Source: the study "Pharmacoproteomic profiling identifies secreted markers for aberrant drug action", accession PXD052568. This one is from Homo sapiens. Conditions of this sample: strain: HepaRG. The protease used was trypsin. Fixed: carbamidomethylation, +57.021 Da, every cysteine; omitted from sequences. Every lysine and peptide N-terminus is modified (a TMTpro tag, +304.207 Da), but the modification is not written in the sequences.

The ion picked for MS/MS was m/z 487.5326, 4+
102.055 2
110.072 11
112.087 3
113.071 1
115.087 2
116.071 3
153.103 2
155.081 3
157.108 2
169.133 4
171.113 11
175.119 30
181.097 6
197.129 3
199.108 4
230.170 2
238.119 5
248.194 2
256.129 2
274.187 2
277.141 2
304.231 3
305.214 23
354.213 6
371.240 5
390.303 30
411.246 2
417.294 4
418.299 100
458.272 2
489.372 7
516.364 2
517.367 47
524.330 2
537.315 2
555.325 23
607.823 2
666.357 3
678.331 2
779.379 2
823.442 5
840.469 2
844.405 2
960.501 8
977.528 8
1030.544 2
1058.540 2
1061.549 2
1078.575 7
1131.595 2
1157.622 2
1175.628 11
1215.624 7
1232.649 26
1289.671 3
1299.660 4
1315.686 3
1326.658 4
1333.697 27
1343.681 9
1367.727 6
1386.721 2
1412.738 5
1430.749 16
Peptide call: LVPTGPTHREPSPVR
Probability: 0.99
Modifications: only the fixed ones | Calculated monoisotopic mass: 1946.1022 Da | Error: -0.5 ppm | Bond coverage: 13 of 14 | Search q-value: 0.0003 | Precursor neutral mass: 1946.101 Da
Peak annotations:
| m/z | ion |
|---|---|
| 102.055 | immonium E |
| 110.072 | immonium H |
| 112.087 | immonium R-NH3 |
| 155.081 | int GP |
| 157.108 | y1-H2O |
| 169.133 | int VP-CO |
| 171.113 | int PT-CO |
| 175.119 | y1 |
| 181.097 | int PT-H2O |
| 197.129 | int VP |
| 199.108 | int PT |
| 238.119 | int PTG-H2O |
| 256.129 | int PTG |
| 274.187 | y2 |
| 305.214 | cleaved tag |
| 354.213 | y3-NH3 |
| 371.240 | y3 |
| 390.303 | a1 |
| 418.299 | b1 |
| 458.272 | y4 |
| 489.372 | a2 |
| 517.367 | b2 |
| 537.315 | y5-H2O |
| 555.325 | y5 |
| 607.823 | y11-H2O(2+) |
| 666.357 | y6-H2O |
| 823.442 | y7-NH3 |
| 840.469 | y7 |
| 960.501 | y8-NH3 |
| 977.528 | y8 |
| 1061.549 | y9-NH3 |
| 1078.575 | y9 |
| 1157.622 | y10-H2O |
| 1175.628 | y10 |
| 1215.624 | y11-NH3 |
| 1232.649 | y11 |
| 1315.686 | y12-H2O |
| 1333.697 | y12 |
| 1412.738 | y13-H2O |
| 1430.749 | y13 |